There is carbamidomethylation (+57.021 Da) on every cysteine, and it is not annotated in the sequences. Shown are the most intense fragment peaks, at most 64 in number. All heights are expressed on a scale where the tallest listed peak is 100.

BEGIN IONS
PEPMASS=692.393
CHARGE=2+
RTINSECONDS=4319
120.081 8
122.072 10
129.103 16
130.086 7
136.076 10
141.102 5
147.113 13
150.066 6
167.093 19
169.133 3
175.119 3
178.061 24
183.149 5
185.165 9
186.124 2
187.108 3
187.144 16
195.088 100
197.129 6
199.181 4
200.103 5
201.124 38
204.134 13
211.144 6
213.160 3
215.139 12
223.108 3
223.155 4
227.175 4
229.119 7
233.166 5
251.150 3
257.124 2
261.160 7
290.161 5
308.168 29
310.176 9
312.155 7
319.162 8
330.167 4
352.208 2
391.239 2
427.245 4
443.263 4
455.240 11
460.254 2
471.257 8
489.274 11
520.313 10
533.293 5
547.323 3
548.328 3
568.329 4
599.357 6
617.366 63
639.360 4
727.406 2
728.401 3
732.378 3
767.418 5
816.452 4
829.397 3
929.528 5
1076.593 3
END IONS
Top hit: GHIFIAQPPLYK
Certainty: firm, 99%
Calculated mass: 1382.7711 Da | Intensity explained: 60% | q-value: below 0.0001 | From protein: DNA gyrase subunit B (gyrB, B4F0U8)
Peak assignments: 147.113 = y1+ +K | 310.176 = y2+ +Y | 520.313 = y4+ +PL | 617.366 = y5+ +P | 816.452 = y7+ +AQ | 195.088 = b2+ +GH | 308.168 = b3+ +I | 455.240 = b4+ +F | 568.329 = b5+ +I | 639.360 = b6+ +A | 767.418 = b7+ +Q | 129.103 = y1-H2O+ | 130.086 = y1-NH3+ | 728.401 = y6-NH3+ | 290.161 = b3-H2O+ | 167.093 = a2+ | 427.245 = a4+ | 183.149 = internal PL-CO | 200.103 = internal AQ | 211.144 = internal PL | 223.155 = internal HI-CO | 233.166 = internal IF-CO | 251.150 = internal HI | 261.160 = internal IF | 460.254 = internal FIAQ | 471.257 = internal PPLY | 120.081 = Imm-F | 136.076 = Imm-Y
Probably mixed in: DITLTSTCEHHFVTIDGK [z=3] - 204.134 = y2+ | 229.119 = b2+ | 319.162 = y3+ | 330.167 = b3+ | 533.293 = y5+ | 732.378 = b7+

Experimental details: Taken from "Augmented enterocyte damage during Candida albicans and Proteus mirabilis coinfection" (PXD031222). Species in the dataset: Candida albicans and Proteus mirabilis HI4320. The sample: strain: HI4320; medium: KBM cell culture medium; treatment: none (unconditioned medium); time: 5 h. Proteolysis: trypsin. The instrument in this experiment was Q Exactive HF.